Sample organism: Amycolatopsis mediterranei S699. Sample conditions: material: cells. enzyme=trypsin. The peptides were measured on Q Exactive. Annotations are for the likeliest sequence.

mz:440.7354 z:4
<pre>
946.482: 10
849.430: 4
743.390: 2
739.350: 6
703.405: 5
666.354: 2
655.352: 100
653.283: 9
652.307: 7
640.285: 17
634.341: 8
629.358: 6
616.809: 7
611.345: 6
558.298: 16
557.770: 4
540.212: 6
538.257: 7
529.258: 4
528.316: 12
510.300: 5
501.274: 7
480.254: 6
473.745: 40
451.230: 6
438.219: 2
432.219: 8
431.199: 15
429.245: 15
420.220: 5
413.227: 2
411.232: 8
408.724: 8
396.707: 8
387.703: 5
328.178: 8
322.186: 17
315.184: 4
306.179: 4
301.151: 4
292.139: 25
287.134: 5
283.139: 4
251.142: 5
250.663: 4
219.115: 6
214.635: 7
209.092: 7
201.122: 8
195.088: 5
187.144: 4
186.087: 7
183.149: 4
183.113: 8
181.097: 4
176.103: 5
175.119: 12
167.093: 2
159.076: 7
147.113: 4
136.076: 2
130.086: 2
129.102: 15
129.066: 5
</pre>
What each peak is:
- 175.119: y1
- 501.274: y5
- 251.142: y5^2
- 558.298: y6
- 655.352: y7
- 328.178: y7^2
- 396.707: y8^2
- 849.430: y9
- 946.482: y10
- 473.745: y10^2
- 616.809: y13^2
- 429.245: b4
- 528.316: b5
- 629.358: b6
- 315.184: b6^2
- 387.703: y8-H2O^2
- 529.258: y11-NH3^2
- 557.770: y12-NH3^2
- 411.232: b4-H2O
- 510.300: b5-H2O
- 611.345: b6-H2O
- 306.179: b6-H2O^2
- 159.076: internal TG
- 167.093: internal GH-CO
- 183.113: internal VT-H2O
- 186.087: internal GQ
- 195.088: internal GH
- 201.122: internal VT
- 283.139: internal GQP
- 287.134: internal TGQ
- 292.139: internal PGH
- 301.151: internal VNS
ID: KVNSVTGQPGHPGPATGR
Confidence: 0.99
Modified residues: none; Chemical formula: C74H122N26O24; Error: -0.0 ppm; Cleavages seen: 10 of 17; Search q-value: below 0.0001; Observed mass: 1758.912 Da; Stretches of unproven order: K1-S4, G7-Q8, P14-G17